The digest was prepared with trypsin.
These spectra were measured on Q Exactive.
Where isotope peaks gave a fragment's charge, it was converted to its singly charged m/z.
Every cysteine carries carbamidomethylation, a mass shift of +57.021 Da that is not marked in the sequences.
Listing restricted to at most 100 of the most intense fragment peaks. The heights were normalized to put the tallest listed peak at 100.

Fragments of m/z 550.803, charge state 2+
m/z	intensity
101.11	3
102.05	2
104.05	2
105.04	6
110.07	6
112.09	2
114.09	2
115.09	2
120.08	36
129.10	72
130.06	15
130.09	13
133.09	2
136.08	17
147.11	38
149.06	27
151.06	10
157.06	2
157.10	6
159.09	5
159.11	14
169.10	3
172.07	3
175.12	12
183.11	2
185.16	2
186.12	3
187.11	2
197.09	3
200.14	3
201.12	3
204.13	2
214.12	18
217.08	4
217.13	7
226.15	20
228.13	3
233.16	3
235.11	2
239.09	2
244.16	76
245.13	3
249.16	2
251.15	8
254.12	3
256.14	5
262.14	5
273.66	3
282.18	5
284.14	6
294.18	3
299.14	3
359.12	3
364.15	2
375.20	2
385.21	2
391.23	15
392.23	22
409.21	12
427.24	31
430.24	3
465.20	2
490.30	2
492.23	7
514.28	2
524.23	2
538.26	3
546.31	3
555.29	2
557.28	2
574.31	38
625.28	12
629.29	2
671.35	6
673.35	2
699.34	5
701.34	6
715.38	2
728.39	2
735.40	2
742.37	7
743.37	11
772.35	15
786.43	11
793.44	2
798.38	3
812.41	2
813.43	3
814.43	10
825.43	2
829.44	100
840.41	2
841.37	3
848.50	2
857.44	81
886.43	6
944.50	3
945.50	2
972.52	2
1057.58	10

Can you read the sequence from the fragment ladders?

Precursor record: m/z 550.803 | charge 2+ | neutral mass 1099.591 Da.

Take water plus a proton (19.018) as the start and read the y series from the C-terminus:
y1 147.11: +128.09 = K
y2 244.16: +97.05 = P
y3 430.24: +186.08 = W
y 944.50: +514.26 = an open gap
Delta mass, final y ion to intact peptide (MH+): 156.10 = a gap that fits R, or G + V (order open)

b ladder, starting at 1.007 for a proton, read from the N-terminus:
b 157.10: +156.09 = a gap that fits R, or G + V (order open)
b 427.24: +270.14 = a gap that fits N + R (order open)
b 574.31: +147.07 = F
b 671.35: +97.04 = P
b 857.44: +186.09 = W
Whole peptide (MH+, less water) minus the last b ion: 225.15 = a gap that fits K + P (order open)

From these steps alone: <gap 156.09><gap 270.14>FPWPK.

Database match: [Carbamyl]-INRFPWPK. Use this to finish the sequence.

The gap of 156.09 is [Carbamyl]-I, calculated 156.090.
The gap of 270.14 is NR, calculated 270.144.
Peptide mass: 1099.593 Da (calculated).

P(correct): 90%
What each peak is: 101.11: imm. K | 112.09: imm. R-NH3 | 120.08: imm. F | 129.10: a1 | 130.09: y1-NH3 | 147.11: y1 | 157.10: b1 | 159.09: imm. W | 217.13: FP-CO internal | 226.15: y2-H2O | 244.16: y2 | 245.13: FP internal | 256.14: PW-CO internal | 284.14: PW internal | 427.24: b3 | 430.24: y3 | 546.31: a4 | 557.28: b4-NH3 | 574.31: b4 | 671.35: b5 | 813.43: y6-NH3 | 829.44: a6 | 840.41: b6-NH3 | 857.44: b6 | 944.50: y7